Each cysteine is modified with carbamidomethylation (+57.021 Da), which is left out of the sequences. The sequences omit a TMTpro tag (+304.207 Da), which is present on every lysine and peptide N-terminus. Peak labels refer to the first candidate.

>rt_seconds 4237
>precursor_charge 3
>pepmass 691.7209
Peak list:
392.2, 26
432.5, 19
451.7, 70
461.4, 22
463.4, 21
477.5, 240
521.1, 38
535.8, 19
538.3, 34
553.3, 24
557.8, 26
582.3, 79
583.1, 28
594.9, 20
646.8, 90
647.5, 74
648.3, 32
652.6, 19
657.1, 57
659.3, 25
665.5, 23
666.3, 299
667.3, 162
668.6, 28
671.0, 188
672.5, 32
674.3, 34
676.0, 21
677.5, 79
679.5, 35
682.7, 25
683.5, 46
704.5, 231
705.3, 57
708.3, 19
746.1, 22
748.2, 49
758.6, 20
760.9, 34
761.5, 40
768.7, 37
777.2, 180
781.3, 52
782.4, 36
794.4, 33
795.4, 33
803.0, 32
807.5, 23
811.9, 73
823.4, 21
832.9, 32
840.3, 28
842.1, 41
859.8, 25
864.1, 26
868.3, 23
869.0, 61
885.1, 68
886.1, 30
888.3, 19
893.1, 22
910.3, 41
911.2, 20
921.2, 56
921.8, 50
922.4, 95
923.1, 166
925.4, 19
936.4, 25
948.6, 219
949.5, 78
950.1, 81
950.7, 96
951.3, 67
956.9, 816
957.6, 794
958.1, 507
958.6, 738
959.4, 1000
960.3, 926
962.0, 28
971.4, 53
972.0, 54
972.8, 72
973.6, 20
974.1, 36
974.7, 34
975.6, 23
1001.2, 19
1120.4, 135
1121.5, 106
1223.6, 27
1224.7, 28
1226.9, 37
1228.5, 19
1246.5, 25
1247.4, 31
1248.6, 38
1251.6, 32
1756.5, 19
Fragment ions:
553.3: y5
666.3: y6
781.3: y7
910.3: y8
1120.4: y10
777.2: y11^2
392.2: b1
477.5: b3^2
646.8: b6^2
704.5: b7^2
950.1: b12^2
667.3: y6 13C
911.2: y8 13C
1121.5: y10 13C
Best candidate: SEKPLEDLTGGYR [very likely]
Formula: C79[13C]14H151N19[15N]4O29
Calculated monoisotopic mass: 2072.1399 Da
Share of listed intensity explained: 17%
Measured neutral mass: 2072.141 Da
Order not shown by the fragments: P4-L5, T9-Y12

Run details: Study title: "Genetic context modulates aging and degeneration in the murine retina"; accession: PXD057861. The specimen is from Mus musculus. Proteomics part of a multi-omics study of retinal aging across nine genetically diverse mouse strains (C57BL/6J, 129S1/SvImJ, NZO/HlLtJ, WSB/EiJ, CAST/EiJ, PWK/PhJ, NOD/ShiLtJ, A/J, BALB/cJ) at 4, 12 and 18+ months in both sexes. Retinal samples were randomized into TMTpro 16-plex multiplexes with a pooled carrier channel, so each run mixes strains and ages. Sample details: material: retina; mixed conditions: nine mouse strains at 4, 12 and 18 months, both sexes, plus pooled carrier channel. The protease used was trypsin. Instrument: Orbitrap Eclipse, CID. MS2 resolution: low (0.5 m/z tolerance).